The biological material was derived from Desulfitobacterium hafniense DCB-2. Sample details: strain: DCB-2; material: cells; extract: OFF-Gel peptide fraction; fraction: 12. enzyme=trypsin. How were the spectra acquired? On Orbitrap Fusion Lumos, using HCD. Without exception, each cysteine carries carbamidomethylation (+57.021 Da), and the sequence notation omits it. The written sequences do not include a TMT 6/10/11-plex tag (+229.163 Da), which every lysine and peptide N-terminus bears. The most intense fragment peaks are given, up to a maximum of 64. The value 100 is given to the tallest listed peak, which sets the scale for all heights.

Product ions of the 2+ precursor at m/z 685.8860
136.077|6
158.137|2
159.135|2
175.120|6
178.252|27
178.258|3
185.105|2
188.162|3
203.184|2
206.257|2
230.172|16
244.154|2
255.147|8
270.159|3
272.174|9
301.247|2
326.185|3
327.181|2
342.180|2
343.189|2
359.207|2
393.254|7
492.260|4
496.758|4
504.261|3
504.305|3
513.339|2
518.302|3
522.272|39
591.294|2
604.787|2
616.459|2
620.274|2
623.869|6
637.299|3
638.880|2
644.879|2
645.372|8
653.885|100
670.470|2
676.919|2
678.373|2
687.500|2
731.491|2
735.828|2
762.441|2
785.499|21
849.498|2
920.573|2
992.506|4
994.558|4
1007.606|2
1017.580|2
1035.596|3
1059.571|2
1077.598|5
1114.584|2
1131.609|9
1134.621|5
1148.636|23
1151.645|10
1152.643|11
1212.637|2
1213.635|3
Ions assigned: 653.885 precursor-64^2, 522.272 y4, 785.499 b3-64, 230.172 whole tag, 272.174 y2, 255.147 y2-17, 175.120 y1, 136.077 imm Y, 994.558 y6, 637.299 y5, 1035.596 b5-64, 504.261 y4-18, 359.207 y3, 849.498 b3, 342.180 y3-17, 620.274 y5-17, 670.470 b2-64
Likeliest peptide: M(ox)KDYSPR
Est. probability: 99%
Alternative assignments: none
PTMs: oxidation on M1
Backbone bonds with an ion: 6 of 6
Protein: Dihydropteroate synthase (Dhaf_0151, B8FZD6)
Location: 1-7
Observed mass: 1369.757 Da